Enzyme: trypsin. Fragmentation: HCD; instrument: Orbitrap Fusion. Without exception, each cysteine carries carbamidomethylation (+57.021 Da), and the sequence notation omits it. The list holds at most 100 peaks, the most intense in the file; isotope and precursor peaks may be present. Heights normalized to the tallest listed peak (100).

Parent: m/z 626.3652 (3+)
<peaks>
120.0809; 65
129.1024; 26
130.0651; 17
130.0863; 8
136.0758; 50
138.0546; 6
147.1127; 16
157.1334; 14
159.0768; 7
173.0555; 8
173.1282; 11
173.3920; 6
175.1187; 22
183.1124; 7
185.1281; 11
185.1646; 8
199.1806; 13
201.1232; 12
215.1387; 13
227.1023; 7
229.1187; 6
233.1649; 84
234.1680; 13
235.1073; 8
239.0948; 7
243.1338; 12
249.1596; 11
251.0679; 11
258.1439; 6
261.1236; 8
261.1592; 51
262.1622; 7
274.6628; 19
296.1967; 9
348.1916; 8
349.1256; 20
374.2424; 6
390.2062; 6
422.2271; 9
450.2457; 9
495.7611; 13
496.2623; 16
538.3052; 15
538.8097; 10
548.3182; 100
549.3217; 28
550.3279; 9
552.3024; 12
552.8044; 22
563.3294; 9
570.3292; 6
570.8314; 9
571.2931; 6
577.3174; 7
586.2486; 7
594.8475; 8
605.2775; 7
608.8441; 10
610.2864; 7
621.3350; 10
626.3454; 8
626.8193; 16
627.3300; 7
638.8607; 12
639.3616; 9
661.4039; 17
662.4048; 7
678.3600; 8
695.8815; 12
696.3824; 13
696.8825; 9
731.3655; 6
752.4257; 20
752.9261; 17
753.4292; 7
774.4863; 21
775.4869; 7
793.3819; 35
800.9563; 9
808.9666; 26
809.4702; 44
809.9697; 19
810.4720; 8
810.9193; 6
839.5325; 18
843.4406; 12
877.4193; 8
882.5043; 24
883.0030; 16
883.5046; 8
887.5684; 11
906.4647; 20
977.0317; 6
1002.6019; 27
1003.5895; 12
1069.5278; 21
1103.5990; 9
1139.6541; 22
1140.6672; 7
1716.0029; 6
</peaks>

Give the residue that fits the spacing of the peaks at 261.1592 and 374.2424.
The interval measures 113.0832 and matches leucine or isoleucine (L/I), residue mass 113.0841.

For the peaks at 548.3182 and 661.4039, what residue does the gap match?
With a residue mass of 113.0841, leucine or isoleucine (L/I) matches the gap of 113.0857.

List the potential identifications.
{"LFILNHHDLLIPYLR": "very high, 99%"}

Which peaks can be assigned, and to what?
immonium F 120.0809, immonium Y 136.0758, y1 175.1187, int. DL-CO 201.1232, int. DL 229.1187, a2 233.1649, a2+i 234.1680, int. PY 261.1236, b2 261.1592, b2+i 262.1622, y4²⁺ 274.6628, b3 374.2424, b8²⁺ 495.7611, b8²⁺+i 496.2623, y4 548.3182, y4+i 549.3217, y4+2i 550.3279, b9²⁺ 552.3024, y9²⁺ 570.3292, b10²⁺ 608.8441, y10²⁺ 638.8607, y10²⁺+i 639.3616, y5 661.4039, y5+i 662.4048, y11²⁺ 695.8815, y11²⁺+i 696.3824, y11²⁺+2i 696.8825, y12²⁺ 752.4257, y12²⁺+i 752.9261, y12²⁺+2i 753.4292, y6 774.4863, y6+i 775.4869, y13²⁺ 808.9666, y13²⁺+i 809.4702, y13²⁺+2i 809.9697, y13²⁺+3i 810.4720, y14²⁺ 882.5043, y14²⁺+i 883.0030, y14²⁺+2i 883.5046, y7 887.5684, y8 1002.6019, b9 1103.5990, y9 1139.6541, y9+i 1140.6672

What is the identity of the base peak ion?
m/z 548.3182 is y4: the last 4 residues (PYLR), charge 1+.

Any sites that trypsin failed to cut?
There are none.